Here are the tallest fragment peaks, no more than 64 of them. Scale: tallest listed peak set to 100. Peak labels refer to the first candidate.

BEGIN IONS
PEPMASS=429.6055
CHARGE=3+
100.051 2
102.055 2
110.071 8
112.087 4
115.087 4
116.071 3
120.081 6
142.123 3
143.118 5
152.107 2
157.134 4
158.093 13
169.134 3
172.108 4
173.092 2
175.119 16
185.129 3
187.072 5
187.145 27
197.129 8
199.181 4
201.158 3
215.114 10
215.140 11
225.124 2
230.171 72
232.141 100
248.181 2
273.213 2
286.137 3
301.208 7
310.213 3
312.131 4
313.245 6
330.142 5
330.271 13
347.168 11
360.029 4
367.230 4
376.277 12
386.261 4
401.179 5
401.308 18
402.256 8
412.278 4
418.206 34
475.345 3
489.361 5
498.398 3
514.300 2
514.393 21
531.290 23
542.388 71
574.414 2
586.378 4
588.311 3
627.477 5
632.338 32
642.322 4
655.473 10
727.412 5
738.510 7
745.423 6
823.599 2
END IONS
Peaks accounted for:
  112.09 R-NH3 immonium
  157.13 internal AL-CO
  158.09 y1-NH3
  175.12 y1
  185.13 internal AL
  187.07 internal AD
  187.15 internal LT-CO
  197.13 internal LT-H2O
  215.11 y2-NH3
  215.14 internal LT
  230.17 whole tag
  232.14 y2
  330.14 y3-NH3
  330.27 a1
  347.17 y3
  401.18 y4-NH3
  401.31 a2
  412.28 b2-NH3
  418.21 y4
  514.39 a3
  531.29 y5
  542.39 b3
  627.48 a4
  632.34 y6
  655.47 b4
  727.41 y7-H2O
  738.51 b5-H2O
  745.42 y7
Best hit: [TMT6plex]-KALLTLADGR (likely, 80%) or K[TMT6plex]ALLTLADGR (unlikely, 20%)
The doubt is over which residue is modified.
Protein: Annexin A3 (ANXA3, P12429)

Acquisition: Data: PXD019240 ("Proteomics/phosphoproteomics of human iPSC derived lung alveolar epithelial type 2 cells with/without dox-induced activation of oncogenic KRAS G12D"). Source organism: Homo sapiens. Experimental condition: strain: iPSC line with NKX2-1 GFP and SFTPC tdTomato reporters; material: iPSC-derived alveolar epithelial type 2 cells; genotype: doxycycline-inducible KRAS G12D in AAVS1; extract: whole proteome; tmt mix: doxycycline vs vehicle. Enzymatic digestion was performed using trypsin. Mass spectrometer used: Q Exactive HF-X. Fragments with a clear isotope pattern were recalculated as singly charged ions.